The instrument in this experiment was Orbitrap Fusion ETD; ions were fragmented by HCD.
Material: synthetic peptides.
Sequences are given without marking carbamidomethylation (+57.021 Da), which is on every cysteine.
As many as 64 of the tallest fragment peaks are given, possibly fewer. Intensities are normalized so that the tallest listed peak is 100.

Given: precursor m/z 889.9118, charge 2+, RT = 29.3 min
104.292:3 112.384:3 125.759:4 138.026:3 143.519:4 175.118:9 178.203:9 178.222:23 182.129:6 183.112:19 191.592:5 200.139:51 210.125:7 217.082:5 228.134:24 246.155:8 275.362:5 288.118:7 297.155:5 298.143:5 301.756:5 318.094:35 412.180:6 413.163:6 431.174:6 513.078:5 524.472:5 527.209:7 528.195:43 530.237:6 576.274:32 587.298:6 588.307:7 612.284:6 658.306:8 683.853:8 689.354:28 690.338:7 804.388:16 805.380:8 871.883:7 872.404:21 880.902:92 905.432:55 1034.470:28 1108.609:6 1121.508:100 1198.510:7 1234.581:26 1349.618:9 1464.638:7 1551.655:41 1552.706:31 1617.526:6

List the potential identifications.
QVSDDLSETDISNEAR (fairly high, 90%)

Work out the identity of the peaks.
175.118: y1; 246.155: y2; 576.274: y5; 689.354: y6; 804.388: y7; 905.432: y8; 1034.470: y9; 1121.508: y10; 1234.581: y11; 1349.618: y12; 1464.638: y13; 1551.655: y14; 228.134: b2; 658.306: b6; 210.125: b2-H2O; 297.155: b3-H2O; 298.143: b3-NH3; 412.180: b4-H2O; 413.163: b4-NH3; 527.209: b5-H2O; 528.195: b5-NH3; 200.139: a2; 880.902: precursor-H2O++; 217.082: int(SE); 318.094: int(SDD); 431.174: int(SDDL); 805.380: y7 isotope